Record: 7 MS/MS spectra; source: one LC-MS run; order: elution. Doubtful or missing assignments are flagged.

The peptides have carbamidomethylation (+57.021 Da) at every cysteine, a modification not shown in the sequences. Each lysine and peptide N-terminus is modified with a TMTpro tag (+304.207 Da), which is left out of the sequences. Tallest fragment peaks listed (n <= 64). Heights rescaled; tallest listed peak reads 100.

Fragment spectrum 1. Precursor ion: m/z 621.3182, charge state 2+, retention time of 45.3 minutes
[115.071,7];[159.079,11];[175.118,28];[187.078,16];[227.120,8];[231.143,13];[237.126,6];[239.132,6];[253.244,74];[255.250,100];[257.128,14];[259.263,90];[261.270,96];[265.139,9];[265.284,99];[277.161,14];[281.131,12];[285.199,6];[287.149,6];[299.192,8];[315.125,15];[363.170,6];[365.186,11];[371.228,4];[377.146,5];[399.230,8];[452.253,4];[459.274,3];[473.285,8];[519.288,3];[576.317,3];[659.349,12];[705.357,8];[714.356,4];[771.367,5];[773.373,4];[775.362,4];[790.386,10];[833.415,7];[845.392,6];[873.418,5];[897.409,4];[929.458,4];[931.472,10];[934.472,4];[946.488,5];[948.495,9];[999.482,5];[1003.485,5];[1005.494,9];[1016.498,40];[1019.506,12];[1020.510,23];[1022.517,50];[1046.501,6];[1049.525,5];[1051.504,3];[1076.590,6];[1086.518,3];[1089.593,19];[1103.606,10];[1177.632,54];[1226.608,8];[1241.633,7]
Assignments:
175.118  y1+ +R
473.285  y4+ +QVA
659.349  y6+ +GE
790.386  y7+ +M
452.253  b1+ +M(ox)
897.409  b5+
773.373  y7-NH3+
576.317  b3-CH4SO+
705.357  b4-CH4SO+
833.415  b5-CH4SO+
1049.525  b7-H2O+
1241.633  parent+
Top hit: M(ox)MGEQVAR
Confidence in the match: 90%
Close rivals: none
Share of listed intensity explained: 10%
Stretches of unproven order: G3-E4, V6-A7

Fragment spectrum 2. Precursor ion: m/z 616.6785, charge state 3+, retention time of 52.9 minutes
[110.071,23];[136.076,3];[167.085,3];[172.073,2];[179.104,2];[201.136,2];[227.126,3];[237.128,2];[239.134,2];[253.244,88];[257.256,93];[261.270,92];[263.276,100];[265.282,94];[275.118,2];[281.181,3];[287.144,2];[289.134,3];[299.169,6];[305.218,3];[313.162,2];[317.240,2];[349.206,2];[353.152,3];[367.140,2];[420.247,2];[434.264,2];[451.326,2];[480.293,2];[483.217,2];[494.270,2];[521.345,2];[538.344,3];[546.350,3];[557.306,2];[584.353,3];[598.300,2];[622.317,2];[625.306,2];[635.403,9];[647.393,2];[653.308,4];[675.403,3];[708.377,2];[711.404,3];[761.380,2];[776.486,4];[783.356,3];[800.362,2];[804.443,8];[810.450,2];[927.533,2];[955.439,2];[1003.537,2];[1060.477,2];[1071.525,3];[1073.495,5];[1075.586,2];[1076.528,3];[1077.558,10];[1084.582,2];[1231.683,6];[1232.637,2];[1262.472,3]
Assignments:
451.326  y1+ +K
538.344  y2+ +S
635.403  y3+ +P
708.377  y11++
546.350  b2+ +QL
675.403  b3+ +E
804.443  b4+ +E
598.300  b9-H2O++
647.393  a3+
110.071  H immonium
Top hit: QLEEHGGGTPSK
Confidence in the match: 90%
Close rivals: none
Share of listed intensity explained: 9%
Stretches of unproven order: H5-T9

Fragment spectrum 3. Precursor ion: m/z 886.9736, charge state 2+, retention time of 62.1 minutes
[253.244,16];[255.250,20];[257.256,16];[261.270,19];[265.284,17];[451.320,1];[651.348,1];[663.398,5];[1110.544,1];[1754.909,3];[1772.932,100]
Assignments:
451.320  y1+ +K
663.398  y3+ +PD
651.348  b4+
1110.544  b8+
1772.932  parent+
Top hit: GGMTETTQPDK
Confidence in the match: 90%
Close rivals: none
Share of listed intensity explained: 54%
Stretches of unproven order: G1-T4, E5-Q8, P9-D10

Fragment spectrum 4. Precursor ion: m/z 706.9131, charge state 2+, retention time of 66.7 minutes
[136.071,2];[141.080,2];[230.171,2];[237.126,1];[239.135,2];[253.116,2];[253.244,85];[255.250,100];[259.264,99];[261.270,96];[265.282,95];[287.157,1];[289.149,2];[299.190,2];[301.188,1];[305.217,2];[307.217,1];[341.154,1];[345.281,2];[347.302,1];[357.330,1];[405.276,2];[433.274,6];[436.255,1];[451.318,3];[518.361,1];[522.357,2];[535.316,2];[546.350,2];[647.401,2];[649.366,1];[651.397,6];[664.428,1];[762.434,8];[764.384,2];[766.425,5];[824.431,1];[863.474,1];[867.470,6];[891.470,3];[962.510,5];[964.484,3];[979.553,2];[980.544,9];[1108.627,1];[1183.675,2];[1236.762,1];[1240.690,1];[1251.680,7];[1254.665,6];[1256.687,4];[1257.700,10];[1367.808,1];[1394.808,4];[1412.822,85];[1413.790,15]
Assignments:
451.318  y1+ +K
522.357  y2+ +A
651.397  y3+ +E
766.425  y4+ +D
867.470  y5+ +T
980.544  y6+ +L
433.274  b1+ +Q
546.350  b2+ +L
647.401  b3+ +T
762.434  b4+ +D
891.470  b5+ +E
962.510  b6+ +A
405.276  a1+
518.361  a2+
863.474  a5+
1412.822  parent+
Top hit: QLTDEAK
Confidence in the match: 90%
Close rivals: none
Share of listed intensity explained: 20%
Stretches of unproven order: none

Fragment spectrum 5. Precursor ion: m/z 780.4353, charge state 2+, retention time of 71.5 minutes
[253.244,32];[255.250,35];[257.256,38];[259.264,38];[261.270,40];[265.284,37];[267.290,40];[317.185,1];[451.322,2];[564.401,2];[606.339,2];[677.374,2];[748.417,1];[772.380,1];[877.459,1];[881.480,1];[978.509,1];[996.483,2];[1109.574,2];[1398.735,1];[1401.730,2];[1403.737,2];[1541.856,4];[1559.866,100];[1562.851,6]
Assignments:
451.322  y1+ +K
677.374  b4+
748.417  b5+ +A
877.459  b6+ +E
978.509  b7+ +T
1559.866  parent+
Top hit: GSVEAETMK
Confidence in the match: 90%
Close rivals: none
Share of listed intensity explained: 27%
Stretches of unproven order: G1-E4

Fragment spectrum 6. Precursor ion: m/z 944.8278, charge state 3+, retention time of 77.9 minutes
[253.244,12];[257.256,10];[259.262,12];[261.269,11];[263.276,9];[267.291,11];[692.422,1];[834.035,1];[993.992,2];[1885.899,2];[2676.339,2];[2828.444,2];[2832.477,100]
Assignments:
692.422  y4+
1885.899  b10+
993.992  b11++ +T
2832.477  parent+
Top hit: ECCDVVQKEETPGPGSK
Confidence in the match: 60%
Close rivals: none of these (40%)

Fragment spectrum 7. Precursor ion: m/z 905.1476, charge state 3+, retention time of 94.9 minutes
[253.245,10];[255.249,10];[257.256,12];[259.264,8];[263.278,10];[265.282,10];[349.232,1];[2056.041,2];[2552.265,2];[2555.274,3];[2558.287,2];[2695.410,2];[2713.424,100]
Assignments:
2056.041  b13+
2713.424  parent+
Top hit: SQTQDSNSQLKDDLLQER
Confidence in the match: 60%
Close rivals: none of these (40%)

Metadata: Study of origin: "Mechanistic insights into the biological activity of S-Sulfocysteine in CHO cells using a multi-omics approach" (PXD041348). Species: Cricetulus griseus. Experimental condition: run type: fraction series; strain: CHO-K1 GS; material: cells; extract: tryptic peptides, high pH reversed-phase fraction; fraction: fraction 2. Protein cleavage by trypsin. Acquired on timsTOF Pro.